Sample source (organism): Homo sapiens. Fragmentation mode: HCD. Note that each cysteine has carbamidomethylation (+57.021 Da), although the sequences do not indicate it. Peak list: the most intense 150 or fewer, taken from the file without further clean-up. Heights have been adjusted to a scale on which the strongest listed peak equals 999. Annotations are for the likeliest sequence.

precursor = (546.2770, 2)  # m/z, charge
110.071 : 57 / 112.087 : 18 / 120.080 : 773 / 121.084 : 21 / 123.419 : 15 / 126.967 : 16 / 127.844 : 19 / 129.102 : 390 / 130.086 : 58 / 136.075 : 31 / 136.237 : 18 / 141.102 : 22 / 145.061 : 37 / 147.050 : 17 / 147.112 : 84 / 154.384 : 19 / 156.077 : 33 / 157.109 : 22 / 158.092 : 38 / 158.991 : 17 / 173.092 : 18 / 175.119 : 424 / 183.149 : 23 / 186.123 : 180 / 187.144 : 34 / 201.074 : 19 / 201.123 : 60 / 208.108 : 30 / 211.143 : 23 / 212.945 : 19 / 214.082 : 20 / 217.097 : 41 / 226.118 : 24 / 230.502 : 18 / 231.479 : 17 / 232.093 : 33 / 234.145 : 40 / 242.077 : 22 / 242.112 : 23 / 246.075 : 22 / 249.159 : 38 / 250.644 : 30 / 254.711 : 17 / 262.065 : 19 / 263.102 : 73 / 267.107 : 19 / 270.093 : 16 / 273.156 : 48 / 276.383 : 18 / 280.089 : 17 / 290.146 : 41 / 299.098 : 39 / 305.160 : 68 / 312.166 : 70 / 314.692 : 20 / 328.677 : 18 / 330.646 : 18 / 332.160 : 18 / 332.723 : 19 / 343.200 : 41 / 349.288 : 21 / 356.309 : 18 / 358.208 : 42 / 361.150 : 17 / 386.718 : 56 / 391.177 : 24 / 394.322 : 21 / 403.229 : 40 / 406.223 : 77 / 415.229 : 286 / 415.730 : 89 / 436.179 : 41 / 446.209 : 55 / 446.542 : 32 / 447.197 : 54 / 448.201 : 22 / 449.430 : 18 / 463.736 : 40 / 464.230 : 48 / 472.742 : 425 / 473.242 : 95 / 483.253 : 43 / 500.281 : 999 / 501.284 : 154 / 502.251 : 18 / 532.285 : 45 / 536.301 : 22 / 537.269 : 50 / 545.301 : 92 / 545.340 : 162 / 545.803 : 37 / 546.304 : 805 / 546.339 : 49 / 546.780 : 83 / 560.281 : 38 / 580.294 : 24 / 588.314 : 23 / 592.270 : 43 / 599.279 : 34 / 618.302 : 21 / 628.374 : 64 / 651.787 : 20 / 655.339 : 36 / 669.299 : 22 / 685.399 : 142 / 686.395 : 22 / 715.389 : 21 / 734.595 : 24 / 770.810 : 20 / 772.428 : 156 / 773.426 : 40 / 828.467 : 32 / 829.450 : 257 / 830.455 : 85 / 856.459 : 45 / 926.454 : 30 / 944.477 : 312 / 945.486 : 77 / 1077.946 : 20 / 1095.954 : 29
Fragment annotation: 175.119 y1, 290.146 y2, 403.229 y3, 500.281 y4, 628.374 y5, 314.692 y5²⁺, 685.399 y6, 343.200 y6²⁺, 772.428 y7, 386.718 y7²⁺, 829.450 y8, 415.229 y8²⁺, 944.477 y9, 472.742 y9²⁺, 263.102 b2, 592.270 b6, 157.109 y1-H2O, 158.092 y1-NH3, 483.253 y4-NH3, 406.223 y8-H2O²⁺, 463.736 y9-H2O²⁺, 464.230 y9-NH3²⁺, 246.075 b2-NH3, 537.269 parent-H2O²⁺, 145.061 int GS, 183.149 int PI-CO, 186.123 int GK, 211.143 int PI, 273.156 int SGK, 112.087 R-NH3 immonium, 120.080 F immonium, 121.084 F immonium+i, 415.730 y8²⁺+i, 473.242 y9²⁺+i, 501.284 y4+i, 773.426 y7+i, 830.455 y8+i, 945.486 y9+i
Call: FN(+0.98)GSGKPIDR
Confidence: very high, 99%
Could also be: none close
Modified residues: deamidation on N2
Calculated monoisotopic mass: 1090.5407 Da
Explained intensity: 59%
Bonds covered: 9 of 9
Protein match: V-type proton ATPase subunit B, brain isoform (ATP6V1B2, P21281)
Position in protein: 132-141
Observed mass: 1090.539 Da
Order taken from the database: none